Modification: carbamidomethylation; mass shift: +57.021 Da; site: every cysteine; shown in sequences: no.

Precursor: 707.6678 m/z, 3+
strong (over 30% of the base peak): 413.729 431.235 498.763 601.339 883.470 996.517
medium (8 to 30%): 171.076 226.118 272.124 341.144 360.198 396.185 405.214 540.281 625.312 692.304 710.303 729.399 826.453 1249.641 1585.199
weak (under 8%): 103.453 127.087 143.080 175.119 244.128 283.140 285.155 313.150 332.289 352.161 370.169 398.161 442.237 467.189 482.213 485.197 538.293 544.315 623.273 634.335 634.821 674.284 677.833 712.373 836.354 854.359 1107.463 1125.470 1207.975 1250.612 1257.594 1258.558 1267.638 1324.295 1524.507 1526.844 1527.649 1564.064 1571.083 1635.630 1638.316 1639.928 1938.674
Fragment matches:
175.119 y1
360.198 y3
431.235 y4
544.315 y5
601.339 y6
729.399 y7
826.453 y8
413.729 y8²⁺
883.470 y9
442.237 y9²⁺
996.517 y10
498.763 y10²⁺
1267.638 y13
677.833 y14²⁺
370.169 b5
485.197 b6
710.303 b9
854.359 b11
1125.470 b14
712.373 y7-NH3
405.214 y8-NH3²⁺
540.281 y11-H2O²⁺
1249.641 y13-H2O
1250.612 y13-NH3
625.312 y13-H2O²⁺
352.161 b5-H2O
467.189 b6-H2O
692.304 b9-H2O
836.354 b11-H2O
1107.463 b14-H2O
143.080 internal P[Oxidation]G-CO
171.076 internal P[Oxidation]G
226.118 internal PQ
272.124 internal P[Oxidation]GT
283.140 internal GPQ
313.150 internal SPGA
341.144 internal PGAD
396.185 internal P[Oxidation]GPQ
Best candidate: GSPGADGPAGSP[Oxidation]GTP[Oxidation]GPQGIAGQR, probability 0.70
Precursor neutral mass: 2119.982 Da

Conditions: The enzyme used for digestion was trypsin. What were the spectra measured on? LTQ Orbitrap Velos.